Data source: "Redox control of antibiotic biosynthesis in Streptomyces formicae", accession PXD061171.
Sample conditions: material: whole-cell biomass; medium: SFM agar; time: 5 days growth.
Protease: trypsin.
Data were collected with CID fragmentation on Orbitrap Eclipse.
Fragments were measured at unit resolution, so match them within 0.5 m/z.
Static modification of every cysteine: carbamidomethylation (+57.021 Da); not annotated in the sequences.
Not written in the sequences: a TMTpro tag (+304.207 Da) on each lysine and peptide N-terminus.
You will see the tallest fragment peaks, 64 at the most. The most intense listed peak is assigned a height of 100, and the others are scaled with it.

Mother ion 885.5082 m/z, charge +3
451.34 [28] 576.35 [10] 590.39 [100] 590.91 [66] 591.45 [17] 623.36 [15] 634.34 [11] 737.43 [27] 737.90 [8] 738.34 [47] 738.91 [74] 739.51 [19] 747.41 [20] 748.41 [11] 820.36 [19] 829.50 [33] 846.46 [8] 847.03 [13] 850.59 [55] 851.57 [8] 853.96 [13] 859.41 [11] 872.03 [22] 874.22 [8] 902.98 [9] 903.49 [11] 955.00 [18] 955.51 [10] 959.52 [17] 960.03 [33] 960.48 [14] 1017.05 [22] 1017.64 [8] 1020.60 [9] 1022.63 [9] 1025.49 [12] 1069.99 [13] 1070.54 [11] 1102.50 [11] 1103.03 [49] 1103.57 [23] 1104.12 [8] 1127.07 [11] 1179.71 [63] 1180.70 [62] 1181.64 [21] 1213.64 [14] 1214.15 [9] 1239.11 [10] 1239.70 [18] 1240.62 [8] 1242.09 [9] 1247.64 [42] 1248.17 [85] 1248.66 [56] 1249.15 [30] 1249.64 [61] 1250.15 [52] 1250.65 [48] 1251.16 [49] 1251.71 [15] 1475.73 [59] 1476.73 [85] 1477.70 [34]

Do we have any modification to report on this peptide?
No reportable modification.

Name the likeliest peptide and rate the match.
* GSGQLKPPTGCLINGDK 0.99

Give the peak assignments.
y1 = 451.34; b6++ = 590.39; y8++ = 590.91; y3 = 623.36; b4 = 634.34; y4 = 737.43; b9++ = 737.90; b5 = 747.41; b5 13C = 748.41; b11++ = 846.46; y5 = 850.59; y5 13C = 851.57; b12++ = 903.49; y12++ = 955.00; b13++ = 960.03; b14++ = 1017.05; b16++ = 1103.03; y15++ = 1103.57; b6 = 1179.71; y11 = 1475.73

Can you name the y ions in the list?
y1, y3, y4, y5, y8, y11, y12 and y15.

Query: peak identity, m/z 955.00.
m/z 955.00: y12++, the last 12 residues (KPPTGCLINGDK), charge 2+.